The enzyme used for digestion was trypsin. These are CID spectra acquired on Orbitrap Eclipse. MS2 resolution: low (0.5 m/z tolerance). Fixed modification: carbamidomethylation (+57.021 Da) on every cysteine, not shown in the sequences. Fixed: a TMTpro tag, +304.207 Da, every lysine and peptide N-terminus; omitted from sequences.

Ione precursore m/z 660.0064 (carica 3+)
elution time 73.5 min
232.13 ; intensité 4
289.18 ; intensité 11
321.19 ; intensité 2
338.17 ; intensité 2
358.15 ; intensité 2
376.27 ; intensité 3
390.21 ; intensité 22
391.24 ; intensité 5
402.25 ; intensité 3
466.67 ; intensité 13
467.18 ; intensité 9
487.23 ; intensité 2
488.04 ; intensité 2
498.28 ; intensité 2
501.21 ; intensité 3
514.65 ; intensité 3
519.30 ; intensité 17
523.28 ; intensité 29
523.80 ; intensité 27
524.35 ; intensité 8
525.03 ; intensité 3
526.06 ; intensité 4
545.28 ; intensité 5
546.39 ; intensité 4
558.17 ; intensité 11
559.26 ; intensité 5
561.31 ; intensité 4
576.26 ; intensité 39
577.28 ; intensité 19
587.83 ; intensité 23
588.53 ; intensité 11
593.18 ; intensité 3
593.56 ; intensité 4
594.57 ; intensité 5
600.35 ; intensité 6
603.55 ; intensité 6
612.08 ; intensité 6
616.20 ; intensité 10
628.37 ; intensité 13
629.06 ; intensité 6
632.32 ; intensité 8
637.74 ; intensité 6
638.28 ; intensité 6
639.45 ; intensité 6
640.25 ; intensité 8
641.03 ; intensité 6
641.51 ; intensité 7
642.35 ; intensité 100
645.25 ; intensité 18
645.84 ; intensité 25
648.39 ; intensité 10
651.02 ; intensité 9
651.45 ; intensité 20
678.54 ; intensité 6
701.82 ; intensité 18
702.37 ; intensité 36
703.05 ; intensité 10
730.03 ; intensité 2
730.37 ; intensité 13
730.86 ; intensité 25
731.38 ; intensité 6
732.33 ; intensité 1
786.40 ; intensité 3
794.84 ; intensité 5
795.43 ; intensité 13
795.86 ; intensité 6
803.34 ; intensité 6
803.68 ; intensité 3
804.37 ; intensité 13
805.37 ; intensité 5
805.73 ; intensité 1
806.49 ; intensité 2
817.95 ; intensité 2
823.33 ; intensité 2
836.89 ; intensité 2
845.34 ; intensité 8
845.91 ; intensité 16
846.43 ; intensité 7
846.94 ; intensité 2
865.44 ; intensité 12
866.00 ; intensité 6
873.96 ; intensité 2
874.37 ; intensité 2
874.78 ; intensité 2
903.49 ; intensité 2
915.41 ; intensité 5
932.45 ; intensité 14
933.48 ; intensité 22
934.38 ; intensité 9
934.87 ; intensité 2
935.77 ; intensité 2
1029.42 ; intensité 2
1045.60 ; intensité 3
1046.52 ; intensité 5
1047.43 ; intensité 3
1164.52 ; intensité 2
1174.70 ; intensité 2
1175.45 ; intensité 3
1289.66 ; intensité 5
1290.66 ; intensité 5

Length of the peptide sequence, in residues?
17 residues.

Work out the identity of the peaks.
y2 232.13 | y3 289.18 | b1 376.27 | y4 390.21 | y4+i 391.24 | y9²⁺ 467.18 | y5-H2O 501.21 | y5 519.30 | b8²⁺ 523.28 | y6-H2O 558.17 | y6 576.26 | y6+i 577.28 | b9²⁺ 587.83 | y11²⁺ 588.53 | b10²⁺ 645.25 | b11²⁺ 702.37 | b12²⁺ 730.86 | y8 804.37 | y8+i 805.37 | b14²⁺ 845.91 | b15²⁺ 873.96 | b7 932.45 | y9 933.48 | y9+i 934.38 | b8 1045.60 | y10 1046.52 | y10+i 1047.43 | b9 1174.70 | b10 1289.66 | b10+i 1290.66

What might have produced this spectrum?
1) AGLGAEEIEDLGETGGR, probability 99%

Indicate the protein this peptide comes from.
RNA helicase (KY5_5274c, A0A291QFB0), residues 384 to 400.

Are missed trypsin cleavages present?
Missed sites: 0.